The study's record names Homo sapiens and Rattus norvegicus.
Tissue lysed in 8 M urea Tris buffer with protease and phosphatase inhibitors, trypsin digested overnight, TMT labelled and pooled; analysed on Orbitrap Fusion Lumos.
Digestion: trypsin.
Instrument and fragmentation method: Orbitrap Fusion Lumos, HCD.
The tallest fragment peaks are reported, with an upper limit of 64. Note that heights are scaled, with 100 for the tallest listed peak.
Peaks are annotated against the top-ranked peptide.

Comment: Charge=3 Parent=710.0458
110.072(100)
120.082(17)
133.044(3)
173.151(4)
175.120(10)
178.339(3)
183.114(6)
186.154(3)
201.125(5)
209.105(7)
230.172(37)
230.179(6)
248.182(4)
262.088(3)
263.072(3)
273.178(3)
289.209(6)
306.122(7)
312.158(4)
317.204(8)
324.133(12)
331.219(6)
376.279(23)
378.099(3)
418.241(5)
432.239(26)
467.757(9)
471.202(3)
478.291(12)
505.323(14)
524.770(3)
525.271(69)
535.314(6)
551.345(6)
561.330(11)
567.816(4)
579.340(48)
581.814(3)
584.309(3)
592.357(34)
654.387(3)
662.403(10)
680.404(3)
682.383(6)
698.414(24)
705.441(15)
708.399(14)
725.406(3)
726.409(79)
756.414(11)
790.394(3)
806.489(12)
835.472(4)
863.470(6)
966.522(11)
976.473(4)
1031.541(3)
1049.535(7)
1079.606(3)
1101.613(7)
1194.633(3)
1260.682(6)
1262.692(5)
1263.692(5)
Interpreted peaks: {"Imm-H": 110.072, "Imm-F": 120.082, "Imm-C(cam)": 133.044, "int(LS-H2O)": 183.114, "int(LS)": 201.125, "int(HA)": 209.105, "whole tag": 230.172, "int(C[+57.0215]T)": 262.088, "int(HAD)": 324.133, "b1": 331.219, "y1": 376.279, "b5²⁺": 432.239, "b6²⁺": 467.757, "int(FHAD)": 471.202, "b2": 478.291, "y2": 505.323, "b7²⁺": 525.271, "a3": 551.345, "b3-H2O": 561.330, "b3": 579.340, "b8²⁺": 581.814, "y3": 592.357, "a4": 698.414, "y4": 705.441, "b4-H2O": 708.399, "b4": 726.409, "y5": 806.489, "a5": 835.472, "b5": 863.470, "y6": 966.522, "b7": 1049.535, "y7": 1079.606, "y8": 1194.633}
What it could be:
* [+229.1629]-TFTFHADIC[+57.0215]TLSEK[+229.1629] (99%)
Modified residues: a TMT 6/10/11-plex tag on the N-terminus, carbamidomethylation on C9 and a TMT 6/10/11-plex tag on K14 | Elemental formula: C90[13C]8H152N20[15N]2O28S | Calculated monoisotopic mass: 2127.1076 Da | Precursor mass error: +3.7 ppm | Explained intensity: 80% | Protein's organism: Homo sapiens